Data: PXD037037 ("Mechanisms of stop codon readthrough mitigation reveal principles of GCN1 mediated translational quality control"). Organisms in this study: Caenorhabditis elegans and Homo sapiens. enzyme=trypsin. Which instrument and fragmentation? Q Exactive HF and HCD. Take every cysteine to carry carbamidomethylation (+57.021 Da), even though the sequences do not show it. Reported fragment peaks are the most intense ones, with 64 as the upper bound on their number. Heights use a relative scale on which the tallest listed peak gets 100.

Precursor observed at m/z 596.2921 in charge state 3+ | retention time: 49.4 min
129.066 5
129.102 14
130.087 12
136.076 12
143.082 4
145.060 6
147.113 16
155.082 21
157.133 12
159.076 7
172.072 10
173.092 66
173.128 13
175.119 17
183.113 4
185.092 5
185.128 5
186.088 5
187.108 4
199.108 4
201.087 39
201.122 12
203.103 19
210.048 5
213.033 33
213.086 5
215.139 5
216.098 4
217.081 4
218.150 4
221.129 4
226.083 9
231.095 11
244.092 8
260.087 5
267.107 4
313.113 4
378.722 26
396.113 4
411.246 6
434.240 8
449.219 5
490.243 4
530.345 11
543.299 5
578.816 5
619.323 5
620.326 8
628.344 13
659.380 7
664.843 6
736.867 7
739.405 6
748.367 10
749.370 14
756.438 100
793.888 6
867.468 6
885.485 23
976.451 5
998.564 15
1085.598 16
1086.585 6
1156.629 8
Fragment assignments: y1 +K 147.113; y4 +NLR 530.345; y5 +E 659.380; y6 +P 756.438; y6^2+ 378.722; y7 +E 885.485; y8 +L 998.564; y9 +S 1085.598; y9^2+ 543.299; y10 +A 1156.629; y10^2+ 578.816; y12^2+ +GD 664.843; y14^2+ +GS 736.867; y15^2+ +N 793.888; b2 +AE 201.087; y1-18 129.102; y1-17 130.087; y6-17 739.405; y7-18 867.468; y7-18^2+ 434.240; a2 173.092; internal GS 145.060; internal AS 159.076; internal NG 172.072; internal SL-28 173.128; internal SL-18 183.113; internal SL 201.122; internal EN-28 216.098; internal EN-18 226.083; internal EN 244.092; internal SGD 260.087
Possible identities:
- AENGSGDASLEPENLRK | almost certain
Modifications: none; Calculated mass: 1785.8493 Da; Precursor mass error: +2.9 ppm; Explained intensity: 64%; Bonds covered: 11 of 16; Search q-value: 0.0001; Measured neutral mass: 1785.854 Da; Order not shown by the fragments: A1-E2, G4-S5, G6-D7, N14-R16